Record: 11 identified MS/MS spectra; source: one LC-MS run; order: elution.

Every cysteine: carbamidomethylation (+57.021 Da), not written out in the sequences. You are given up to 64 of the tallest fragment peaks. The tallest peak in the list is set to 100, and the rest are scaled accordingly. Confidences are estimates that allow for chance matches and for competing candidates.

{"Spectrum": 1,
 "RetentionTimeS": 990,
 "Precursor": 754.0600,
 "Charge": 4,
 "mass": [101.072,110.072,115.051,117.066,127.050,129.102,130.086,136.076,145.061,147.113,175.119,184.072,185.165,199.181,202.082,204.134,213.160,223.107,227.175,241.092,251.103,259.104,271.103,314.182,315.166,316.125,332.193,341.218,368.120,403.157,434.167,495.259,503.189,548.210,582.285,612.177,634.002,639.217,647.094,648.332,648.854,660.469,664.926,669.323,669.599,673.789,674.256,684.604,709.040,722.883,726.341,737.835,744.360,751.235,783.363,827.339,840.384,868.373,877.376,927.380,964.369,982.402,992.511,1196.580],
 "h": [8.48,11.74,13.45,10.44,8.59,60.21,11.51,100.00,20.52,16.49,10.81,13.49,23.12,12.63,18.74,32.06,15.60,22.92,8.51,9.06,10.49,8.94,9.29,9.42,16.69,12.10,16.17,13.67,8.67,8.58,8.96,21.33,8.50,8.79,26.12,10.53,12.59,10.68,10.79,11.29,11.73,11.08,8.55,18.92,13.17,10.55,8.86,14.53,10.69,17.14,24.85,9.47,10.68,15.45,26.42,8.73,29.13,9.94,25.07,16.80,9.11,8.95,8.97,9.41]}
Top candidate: SGGNSYGSGGASYN(deam)PGSHGGYGGGSGGGSSYQGK (prob. 85%); alternatively none of these (prob. 15%)
Taxon: Homo sapiens
Matched peaks: 147.11 is y1, 204.13 is y2, 332.19 is y3, 495.26 is y4, 582.29 is y5, 669.32 is y6, 726.34 is y7, 783.36 is y8, 840.38 is y9, 877.38 is y20²⁺, 145.06 is b2, 202.08 is b3, 316.13 is b4, 403.16 is b5, 129.10 is y1-H2O, 130.09 is y1-NH3, 314.18 is y3-H2O, 315.17 is y3-NH3, 868.37 is y20-H2O²⁺, 127.05 is b2-H2O, 184.07 is b3-H2O, 548.21 is b6-H2O, 964.37 is b12-H2O, 117.07 is a2, 115.05 is int(GG), 223.11 is int(SY-CO), 241.09 is int(GNS-H2O), 251.10 is int(SY), 259.10 is int(GNS), 101.07 is immonium Q, 110.07 is immonium H, 136.08 is immonium Y

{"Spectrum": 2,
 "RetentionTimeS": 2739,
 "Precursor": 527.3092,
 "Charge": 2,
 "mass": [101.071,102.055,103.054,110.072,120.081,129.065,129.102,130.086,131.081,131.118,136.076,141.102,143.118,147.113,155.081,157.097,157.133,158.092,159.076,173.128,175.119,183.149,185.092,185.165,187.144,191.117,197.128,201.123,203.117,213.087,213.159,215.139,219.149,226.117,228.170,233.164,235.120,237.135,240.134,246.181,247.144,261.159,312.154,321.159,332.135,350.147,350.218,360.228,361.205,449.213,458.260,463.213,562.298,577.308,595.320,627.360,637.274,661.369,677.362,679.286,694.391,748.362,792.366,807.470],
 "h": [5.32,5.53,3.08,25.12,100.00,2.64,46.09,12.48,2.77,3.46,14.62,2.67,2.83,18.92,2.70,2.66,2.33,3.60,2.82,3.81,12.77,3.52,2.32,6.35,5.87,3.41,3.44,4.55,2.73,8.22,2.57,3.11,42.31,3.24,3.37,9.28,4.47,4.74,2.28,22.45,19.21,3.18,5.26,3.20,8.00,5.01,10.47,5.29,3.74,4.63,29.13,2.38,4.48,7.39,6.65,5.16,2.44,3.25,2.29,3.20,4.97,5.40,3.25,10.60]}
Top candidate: FVLVHPDVK (prob. 99%)
Taxon: Homo sapiens
Matched peaks: 147.11 is y1, 246.18 is y2, 361.21 is y3, 458.26 is y4, 595.32 is y5, 694.39 is y6, 807.47 is y7, 247.14 is b2, 360.23 is b3, 129.10 is y1-H2O, 130.09 is y1-NH3, 228.17 is y2-H2O, 577.31 is y5-H2O, 677.36 is y6-NH3, 219.15 is a2, 185.09 is int(PD-CO), 185.17 is int(VL-CO), 213.09 is int(PD), 213.16 is int(VL), 235.12 is int(HP), 237.14 is int(VH), 312.15 is int(PDV), 350.15 is int(HPD), 350.22 is int(LVH), 449.21 is int(VHPD), 110.07 is immonium H, 120.08 is immonium F

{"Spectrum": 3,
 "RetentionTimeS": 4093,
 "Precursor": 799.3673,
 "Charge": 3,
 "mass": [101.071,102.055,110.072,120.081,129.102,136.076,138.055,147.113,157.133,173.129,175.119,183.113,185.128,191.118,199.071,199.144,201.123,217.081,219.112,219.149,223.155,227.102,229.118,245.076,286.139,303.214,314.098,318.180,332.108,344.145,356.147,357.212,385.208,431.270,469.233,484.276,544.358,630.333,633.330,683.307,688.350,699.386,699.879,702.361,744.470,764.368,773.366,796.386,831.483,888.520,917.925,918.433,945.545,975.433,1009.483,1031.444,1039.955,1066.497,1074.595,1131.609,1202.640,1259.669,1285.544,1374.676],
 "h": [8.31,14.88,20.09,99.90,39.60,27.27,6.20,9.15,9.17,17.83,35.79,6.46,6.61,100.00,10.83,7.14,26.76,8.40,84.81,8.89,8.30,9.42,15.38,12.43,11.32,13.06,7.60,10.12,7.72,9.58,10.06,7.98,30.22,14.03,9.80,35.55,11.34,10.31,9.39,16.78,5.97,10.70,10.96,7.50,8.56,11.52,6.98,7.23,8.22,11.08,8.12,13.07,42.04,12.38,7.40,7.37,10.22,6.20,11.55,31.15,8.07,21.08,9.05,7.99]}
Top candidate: AFVEDSEDEDGAGEGGSSLLQKR (prob. 99%)
Taxon: Homo sapiens
Matched peaks: 175.12 is y1, 303.21 is y2, 431.27 is y3, 544.36 is y4, 744.47 is y6, 888.52 is y8, 945.55 is y9, 1074.60 is y10, 1131.61 is y11, 1202.64 is y12, 1259.67 is y13, 630.33 is y13²⁺, 1374.68 is y14, 917.93 is y18²⁺, 975.43 is y19²⁺, 1039.96 is y20²⁺, 219.11 is b2, 318.18 is b3, 1031.44 is y20-NH3²⁺, 191.12 is a2, 173.13 is int(SL-CO), 183.11 is int(SL-H2O), 199.07 is int(SE-H2O), 201.12 is int(SL), 217.08 is int(SE), 229.12 is int(VE), 245.08 is int(ED), 314.10 is int(EDS-H2O), 332.11 is int(EDS), 344.15 is int(VED), 101.07 is immonium Q, 102.06 is immonium E, 120.08 is immonium F, 918.43 is y18²⁺ 13C

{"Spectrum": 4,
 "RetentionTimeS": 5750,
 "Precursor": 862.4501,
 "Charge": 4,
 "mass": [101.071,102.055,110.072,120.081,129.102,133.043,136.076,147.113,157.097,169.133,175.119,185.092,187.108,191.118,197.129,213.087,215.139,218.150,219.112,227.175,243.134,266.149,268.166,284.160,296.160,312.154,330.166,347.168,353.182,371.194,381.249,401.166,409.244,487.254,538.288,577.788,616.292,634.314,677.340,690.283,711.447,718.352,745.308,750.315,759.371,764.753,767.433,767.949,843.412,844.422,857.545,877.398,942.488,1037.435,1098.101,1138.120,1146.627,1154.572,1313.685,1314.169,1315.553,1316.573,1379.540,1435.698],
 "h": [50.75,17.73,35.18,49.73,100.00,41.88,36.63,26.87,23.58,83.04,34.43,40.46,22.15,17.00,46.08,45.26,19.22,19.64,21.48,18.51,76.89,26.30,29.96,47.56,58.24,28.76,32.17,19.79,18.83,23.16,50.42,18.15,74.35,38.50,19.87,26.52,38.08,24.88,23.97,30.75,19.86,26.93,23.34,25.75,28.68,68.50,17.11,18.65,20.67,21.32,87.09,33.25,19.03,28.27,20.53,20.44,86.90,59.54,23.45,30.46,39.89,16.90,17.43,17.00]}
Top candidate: (pyro)-QAILESPVSSCPPELANHPDAQHKPGTILTKK (prob. 90%)
Taxon: Homo sapiens
Matched peaks: 147.11 is y1, 857.55 is y8, 1098.10 is y20²⁺, 1146.63 is y21²⁺, 764.75 is y21³⁺, 1313.69 is y24²⁺, 296.16 is b3, 409.24 is b4, 538.29 is b5, 129.10 is y1-H2O, 1138.12 is y21-NH3²⁺, 268.17 is a3, 381.25 is a4, 266.15 is int(SPV-H2O), 284.16 is int(SPV), 312.15 is int(LES-H2O), 330.17 is int(LES), 371.19 is int(SPVS), 677.34 is int(PDAQHK), 101.07 is immonium Q, 102.06 is immonium E, 110.07 is immonium H, 133.04 is immonium C(cam)

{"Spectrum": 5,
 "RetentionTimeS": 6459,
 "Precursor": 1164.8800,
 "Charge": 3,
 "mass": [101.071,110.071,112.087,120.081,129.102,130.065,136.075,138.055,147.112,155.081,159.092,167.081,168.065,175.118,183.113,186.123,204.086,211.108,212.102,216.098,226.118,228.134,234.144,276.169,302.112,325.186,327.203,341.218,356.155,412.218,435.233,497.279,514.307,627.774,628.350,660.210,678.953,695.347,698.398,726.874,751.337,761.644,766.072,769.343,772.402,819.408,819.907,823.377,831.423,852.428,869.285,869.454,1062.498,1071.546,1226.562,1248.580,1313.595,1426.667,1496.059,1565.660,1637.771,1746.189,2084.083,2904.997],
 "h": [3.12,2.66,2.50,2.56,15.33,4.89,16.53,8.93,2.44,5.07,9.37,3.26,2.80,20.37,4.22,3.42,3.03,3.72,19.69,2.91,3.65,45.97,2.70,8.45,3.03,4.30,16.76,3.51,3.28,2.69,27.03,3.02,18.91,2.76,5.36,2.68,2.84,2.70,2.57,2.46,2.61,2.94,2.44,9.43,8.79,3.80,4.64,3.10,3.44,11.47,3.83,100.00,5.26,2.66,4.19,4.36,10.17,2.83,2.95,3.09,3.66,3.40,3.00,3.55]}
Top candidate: LNVFKNDQDTWDYTNPNLSGQGDPGSNPNKR at M+1 (prob. 90%)
Taxon: Homo sapiens
Matched peaks: 175.12 is y1, 514.31 is y4, 628.35 is y5, 772.40 is y7, 869.45 is y8, 435.23 is y8²⁺, 1313.60 is y13, 1637.77 is y16, 819.41 is y16²⁺, 228.13 is b2, 327.20 is b3, 831.42 is b7, 497.28 is y4-NH3, 852.43 is y8-NH3, 211.11 is b2-NH3, 698.40 is b6-H2O, 155.08 is int(PG), 212.10 is int(NP), 216.10 is int(TN), 276.17 is int(FK), 302.11 is int(WD), 325.19 is int(PNL), 356.16 is int(PGSN), 412.22 is int(PNLS), 101.07 is immonium Q, 112.09 is immonium R-NH3, 120.08 is immonium F, 136.08 is immonium Y, 159.09 is immonium W, 819.91 is y16²⁺ 13C

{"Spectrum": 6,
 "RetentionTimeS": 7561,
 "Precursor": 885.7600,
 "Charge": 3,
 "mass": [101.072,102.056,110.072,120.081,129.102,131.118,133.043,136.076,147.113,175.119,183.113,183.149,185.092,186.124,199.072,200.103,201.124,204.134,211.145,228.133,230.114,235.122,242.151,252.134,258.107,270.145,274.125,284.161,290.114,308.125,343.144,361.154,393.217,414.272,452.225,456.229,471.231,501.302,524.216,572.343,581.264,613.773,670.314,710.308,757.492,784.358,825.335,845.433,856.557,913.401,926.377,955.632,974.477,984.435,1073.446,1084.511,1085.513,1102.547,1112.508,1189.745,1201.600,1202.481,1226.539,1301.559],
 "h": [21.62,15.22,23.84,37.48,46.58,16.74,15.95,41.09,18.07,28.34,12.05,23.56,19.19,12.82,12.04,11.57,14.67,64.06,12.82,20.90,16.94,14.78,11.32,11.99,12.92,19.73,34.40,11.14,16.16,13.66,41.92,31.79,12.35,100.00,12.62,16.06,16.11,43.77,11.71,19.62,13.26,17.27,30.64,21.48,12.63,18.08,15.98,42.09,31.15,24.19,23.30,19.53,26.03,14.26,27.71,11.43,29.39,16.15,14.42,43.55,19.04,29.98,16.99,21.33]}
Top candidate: ICSIYTQSGENSLVQEGSEASPIGK at M+1 (prob. 90%)
Taxon: Homo sapiens
Matched peaks: 147.11 is y1, 204.13 is y2, 414.27 is y4, 501.30 is y5, 572.34 is y6, 845.43 is y9, 974.48 is y10, 1102.55 is y11, 1201.60 is y12, 274.13 is b2, 361.15 is b3, 129.10 is y1-H2O, 186.12 is y2-H2O, 242.15 is y5-H2O²⁺, 1085.51 is y11-NH3, 343.14 is b3-H2O, 456.23 is b4-H2O, 524.22 is int(CSIY), 101.07 is immonium Q, 102.06 is immonium E, 133.04 is immonium C(cam), 136.08 is immonium Y

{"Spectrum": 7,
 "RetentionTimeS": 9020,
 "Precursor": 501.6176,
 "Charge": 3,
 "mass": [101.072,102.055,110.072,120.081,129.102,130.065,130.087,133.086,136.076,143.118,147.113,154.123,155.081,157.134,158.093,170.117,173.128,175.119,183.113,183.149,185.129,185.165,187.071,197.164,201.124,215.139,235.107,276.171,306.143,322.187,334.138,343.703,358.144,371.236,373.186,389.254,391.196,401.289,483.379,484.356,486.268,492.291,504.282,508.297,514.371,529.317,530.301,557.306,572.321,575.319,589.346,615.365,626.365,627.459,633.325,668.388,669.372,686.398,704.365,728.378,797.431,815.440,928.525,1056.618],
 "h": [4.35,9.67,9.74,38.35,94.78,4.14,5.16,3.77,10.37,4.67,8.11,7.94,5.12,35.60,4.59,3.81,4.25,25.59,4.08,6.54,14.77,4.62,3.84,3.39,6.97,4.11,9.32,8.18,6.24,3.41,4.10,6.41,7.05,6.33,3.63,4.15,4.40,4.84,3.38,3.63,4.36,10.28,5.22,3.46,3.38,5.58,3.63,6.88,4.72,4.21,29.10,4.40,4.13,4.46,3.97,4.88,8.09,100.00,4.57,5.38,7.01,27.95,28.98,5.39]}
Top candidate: IAN(deam)FKIEPPGLFR (prob. 99%)
Taxon: Homo sapiens
Matched peaks: 175.12 is y1, 322.19 is y2, 492.29 is y4, 589.35 is y5, 686.40 is y6, 343.70 is y6²⁺, 815.44 is y7, 928.53 is y8, 1056.62 is y9, 185.13 is b2, 575.32 is b5, 158.09 is y1-NH3, 572.32 is y5-NH3, 669.37 is y6-NH3, 797.43 is y7-H2O, 557.31 is b5-H2O, 157.13 is a2, 155.08 is int(PG), 187.07 is int(AN(deam)), 276.17 is int(FK), 334.14 is int(AN(deam)F), 389.25 is int(FKI), 391.20 is int(N(deam)FK), 504.28 is int(N(deam)FKI), 102.06 is immonium E, 120.08 is immonium F

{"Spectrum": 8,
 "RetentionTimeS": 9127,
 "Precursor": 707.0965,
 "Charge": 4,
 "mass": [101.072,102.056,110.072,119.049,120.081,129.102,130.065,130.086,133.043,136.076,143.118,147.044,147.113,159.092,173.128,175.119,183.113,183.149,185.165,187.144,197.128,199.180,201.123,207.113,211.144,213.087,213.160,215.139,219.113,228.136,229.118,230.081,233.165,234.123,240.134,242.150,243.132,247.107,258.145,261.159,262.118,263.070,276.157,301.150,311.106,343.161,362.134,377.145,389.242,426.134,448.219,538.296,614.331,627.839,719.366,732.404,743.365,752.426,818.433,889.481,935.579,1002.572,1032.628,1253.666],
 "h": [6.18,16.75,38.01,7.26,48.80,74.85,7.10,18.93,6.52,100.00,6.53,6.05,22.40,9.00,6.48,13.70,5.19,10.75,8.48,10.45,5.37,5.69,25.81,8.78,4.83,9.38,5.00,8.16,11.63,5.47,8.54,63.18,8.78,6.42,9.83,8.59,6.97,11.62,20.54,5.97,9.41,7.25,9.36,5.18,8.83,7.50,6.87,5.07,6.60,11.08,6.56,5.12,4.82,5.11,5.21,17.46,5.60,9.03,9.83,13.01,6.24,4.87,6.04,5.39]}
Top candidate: YM(ox)DINFDFKGDPIGGHIHSYLLEK (prob. 90%)
Taxon: Homo sapiens
Matched peaks: 147.11 is y1, 276.16 is y2, 389.24 is y3, 752.43 is y6, 889.48 is y7, 1002.57 is y8, 1253.67 is y11, 732.40 is y13²⁺, 818.43 is y15²⁺, 311.11 is b2, 426.13 is b3, 129.10 is y1-H2O, 130.09 is y1-NH3, 258.15 is y2-H2O, 247.11 is b2-CH4SO, 362.13 is b3-CH4SO, 183.15 is int(PI-CO), 201.12 is int(DI-CO), 211.14 is int(PI), 213.09 is int(DP), 228.14 is int(IN), 229.12 is int(DI), 234.12 is int(NF-CO), 262.12 is int(NF), 263.07 is int(M(ox)D), 301.15 is int(KGD), 343.16 is int(DIN), 377.15 is int(NFD), 448.22 is int(DFKG), 102.06 is immonium E, 110.07 is immonium H, 120.08 is immonium F, 136.08 is immonium Y

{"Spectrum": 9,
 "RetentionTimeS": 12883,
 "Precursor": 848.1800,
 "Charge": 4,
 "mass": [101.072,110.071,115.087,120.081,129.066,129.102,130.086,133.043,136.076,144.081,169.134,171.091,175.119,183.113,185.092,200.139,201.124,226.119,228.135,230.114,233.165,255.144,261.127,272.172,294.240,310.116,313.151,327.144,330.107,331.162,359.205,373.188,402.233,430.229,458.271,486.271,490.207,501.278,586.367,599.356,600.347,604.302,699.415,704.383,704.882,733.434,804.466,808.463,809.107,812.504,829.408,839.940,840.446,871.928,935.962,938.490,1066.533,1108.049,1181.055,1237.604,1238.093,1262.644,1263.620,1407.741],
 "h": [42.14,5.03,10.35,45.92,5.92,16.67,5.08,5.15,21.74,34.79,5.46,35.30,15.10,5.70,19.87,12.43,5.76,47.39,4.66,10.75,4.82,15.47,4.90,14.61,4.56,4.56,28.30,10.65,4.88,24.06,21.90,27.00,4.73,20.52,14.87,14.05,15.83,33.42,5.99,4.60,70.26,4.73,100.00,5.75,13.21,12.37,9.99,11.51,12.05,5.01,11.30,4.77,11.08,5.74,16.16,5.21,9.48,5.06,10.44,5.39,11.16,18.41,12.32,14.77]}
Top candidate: TTQVPQFILDDFIQNDRAAECNIVVTQPR at M+1 (prob. 90%)
Taxon: Homo sapiens
Matched peaks: 175.12 is y1, 272.17 is y2, 501.28 is y4, 600.35 is y5, 699.42 is y6, 812.50 is y7, 871.93 is y15²⁺, 935.96 is y16²⁺, 1181.06 is y20²⁺, 1237.60 is y21²⁺, 331.16 is b3, 430.23 is b4, 255.14 is y2-NH3, 185.09 is b2-H2O, 313.15 is b3-H2O, 402.23 is a4, 183.11 is int(VT-H2O), 200.14 is int(QV-CO), 201.12 is int(VT), 226.12 is int(PQ), 228.14 is int(QV), 230.11 is int(TQ), 373.19 is int(PQF), 486.27 is int(PQFI), 599.36 is int(PQFIL), 101.07 is immonium Q, 120.08 is immonium F, 133.04 is immonium C(cam)

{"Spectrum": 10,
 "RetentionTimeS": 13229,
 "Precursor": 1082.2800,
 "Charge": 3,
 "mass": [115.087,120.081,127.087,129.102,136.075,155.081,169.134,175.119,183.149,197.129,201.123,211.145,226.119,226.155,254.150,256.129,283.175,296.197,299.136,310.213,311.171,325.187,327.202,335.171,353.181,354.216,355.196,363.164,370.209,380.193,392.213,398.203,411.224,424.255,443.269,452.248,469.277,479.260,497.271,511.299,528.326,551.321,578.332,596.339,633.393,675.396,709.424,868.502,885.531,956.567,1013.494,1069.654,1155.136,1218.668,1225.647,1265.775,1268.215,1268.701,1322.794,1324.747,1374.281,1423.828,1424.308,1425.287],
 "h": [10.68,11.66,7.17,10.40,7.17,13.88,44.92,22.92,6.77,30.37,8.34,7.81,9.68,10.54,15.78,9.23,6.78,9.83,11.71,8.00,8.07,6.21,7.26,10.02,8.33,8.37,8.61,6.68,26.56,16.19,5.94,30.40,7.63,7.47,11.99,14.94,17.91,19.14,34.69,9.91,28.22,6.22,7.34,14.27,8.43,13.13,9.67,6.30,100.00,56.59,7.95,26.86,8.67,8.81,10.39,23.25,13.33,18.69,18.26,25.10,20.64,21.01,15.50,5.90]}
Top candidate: SGGPVVVLVQLEREEEVTGPVIAPLFPQKR at M+1 (prob. 90%)
Taxon: Homo sapiens
Matched peaks: 175.12 is y1, 528.33 is y4, 675.40 is y5, 885.53 is y7, 443.27 is y7²⁺, 956.57 is y8, 1069.65 is y9, 1265.78 is y11, 633.39 is y11²⁺, 1322.79 is y12, 1423.83 is y13, 1218.67 is y21²⁺, 1268.22 is y22²⁺, 1324.75 is y23²⁺, 1374.28 is y24²⁺, 299.14 is b4, 398.20 is b5, 497.27 is b6, 596.34 is b7, 709.42 is b8, 511.30 is y4-NH3, 868.50 is y7-NH3, 380.19 is b5-H2O, 479.26 is b6-H2O, 578.33 is b7-H2O, 370.21 is a5, 469.28 is a6, 127.09 is int(GP-CO), 155.08 is int(GP), 169.13 is int(PV-CO), 183.15 is int(PL-CO), 197.13 is int(PV), 201.12 is int(VT), 211.15 is int(PL), 226.12 is int(PQ), 254.15 is int(GPV), 256.13 is int(TGP), 296.20 is int(PVV), 310.21 is int(PVI), 311.17 is int(GGPV), 354.22 is int(PQK), 355.20 is int(VTGP), 120.08 is immonium F

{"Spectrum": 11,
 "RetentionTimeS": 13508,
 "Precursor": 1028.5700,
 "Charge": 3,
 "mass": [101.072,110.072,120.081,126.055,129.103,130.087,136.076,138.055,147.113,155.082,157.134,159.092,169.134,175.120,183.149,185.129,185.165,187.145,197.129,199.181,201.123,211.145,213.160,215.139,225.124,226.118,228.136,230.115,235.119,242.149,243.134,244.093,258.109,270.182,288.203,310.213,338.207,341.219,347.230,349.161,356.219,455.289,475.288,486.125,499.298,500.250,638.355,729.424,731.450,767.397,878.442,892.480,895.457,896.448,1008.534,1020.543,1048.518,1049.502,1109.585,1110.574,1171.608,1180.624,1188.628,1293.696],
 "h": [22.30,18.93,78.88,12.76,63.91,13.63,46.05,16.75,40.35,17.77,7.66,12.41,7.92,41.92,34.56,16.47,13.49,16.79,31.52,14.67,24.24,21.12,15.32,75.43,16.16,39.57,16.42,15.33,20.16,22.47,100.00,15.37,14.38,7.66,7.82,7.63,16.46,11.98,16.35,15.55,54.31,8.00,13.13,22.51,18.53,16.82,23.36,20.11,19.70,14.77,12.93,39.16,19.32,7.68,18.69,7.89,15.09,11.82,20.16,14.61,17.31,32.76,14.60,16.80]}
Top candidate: ELIVFPHNLKPLSDSVIATIQEYQSLK at M+1 (prob. 90%)
Taxon: Homo sapiens
Matched peaks: 147.11 is y1, 347.23 is y3, 475.29 is y4, 638.36 is y5, 767.40 is y6, 895.46 is y7, 1008.53 is y8, 1109.59 is y9, 1180.62 is y10, 1293.70 is y11, 243.13 is b2, 356.22 is b3, 455.29 is b4, 129.10 is y1-H2O, 130.09 is y1-NH3, 225.12 is b2-H2O, 338.21 is b3-H2O, 215.14 is a2, 157.13 is int(IA-CO), 183.15 is int(PL-CO), 185.13 is int(IA), 185.17 is int(IV-CO), 201.12 is int(LS), 211.15 is int(PL), 213.16 is int(IV), 228.14 is int(NL), 230.12 is int(QE-CO), 235.12 is int(PH), 242.15 is int(IQ), 258.11 is int(QE), 349.16 is int(PHN), 101.07 is immonium Q, 110.07 is immonium H, 120.08 is immonium F, 136.08 is immonium Y

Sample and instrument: The biological material was derived from Homo sapiens. Sample conditions: material: peripheral blood mononuclear cells; treatment: untreated control; extract: nuclear proteins; method: Q Exactive LC-MS/MS. The protein sample was treated with trypsin for digestion. Fragmentation used: HCD.